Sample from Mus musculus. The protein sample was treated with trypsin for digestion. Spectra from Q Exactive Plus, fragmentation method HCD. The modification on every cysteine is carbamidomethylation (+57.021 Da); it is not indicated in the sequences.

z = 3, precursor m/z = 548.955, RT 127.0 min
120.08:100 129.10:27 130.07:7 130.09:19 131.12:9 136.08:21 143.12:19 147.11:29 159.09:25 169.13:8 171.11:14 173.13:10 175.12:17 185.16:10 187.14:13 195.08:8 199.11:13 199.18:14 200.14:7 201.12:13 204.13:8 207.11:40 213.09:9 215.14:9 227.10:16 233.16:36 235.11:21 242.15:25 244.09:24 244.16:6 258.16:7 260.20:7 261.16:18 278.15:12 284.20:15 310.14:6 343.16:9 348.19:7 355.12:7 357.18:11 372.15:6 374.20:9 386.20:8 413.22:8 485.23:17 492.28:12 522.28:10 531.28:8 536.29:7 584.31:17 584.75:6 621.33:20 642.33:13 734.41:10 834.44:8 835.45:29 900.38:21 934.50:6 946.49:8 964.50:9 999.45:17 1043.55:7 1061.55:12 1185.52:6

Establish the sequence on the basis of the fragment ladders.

The neutral mass of the precursor (m/z 548.955, 3+) is 1643.843 Da.

y ladder from the C-terminus, baseline water + proton = 19.018:
y1 147.11: +128.09 = K
y2 278.15: +131.04 = M
y4 492.28: +214.13 = possibly L/I + T
y5 621.33: +129.05 = E
y6 734.41: +113.08 = L/I
y7 835.45: +101.04 = T
y8 964.50: +129.05 = E
y9 1061.55: +97.05 = P
From the final y ion to the whole peptide (MH+): 583.30 = a stretch of undetermined residues

b fragments, read from the N-terminus, starting with one proton (1.007):
b2 242.15: +241.14 = possibly L/I + Q
b3 357.18: +115.03 = D
b4 485.23: +128.05 = Q
b5 584.31: +99.08 = V

Partial sequence: [241.14 Da]DQVPETLE[214.13 Da]MK. Read L as L or I.

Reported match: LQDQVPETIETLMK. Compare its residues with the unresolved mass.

LQ accounts for the 241.14 gap (calc. 241.143).
TL accounts for the 214.13 gap (calc. 214.132).
Whole peptide: calculated 1643.844 Da, measured 1643.843.

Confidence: firm
Explained peaks:
- 147.11: y1
- 278.15: y2
- 492.28: y4
- 621.33: y5
- 734.41: y6
- 835.45: y7
- 964.50: y8
- 1061.55: y9
- 531.28: y9(2+)
- 242.15: b2
- 357.18: b3
- 485.23: b4
- 584.31: b5
- 129.10: y1-H2O
- 130.09: y1-NH3
- 946.49: y8-H2O
- 1043.55: y9-H2O
- 522.28: y9-H2O(2+)
- 343.16: int DQV
- 372.15: int QDQ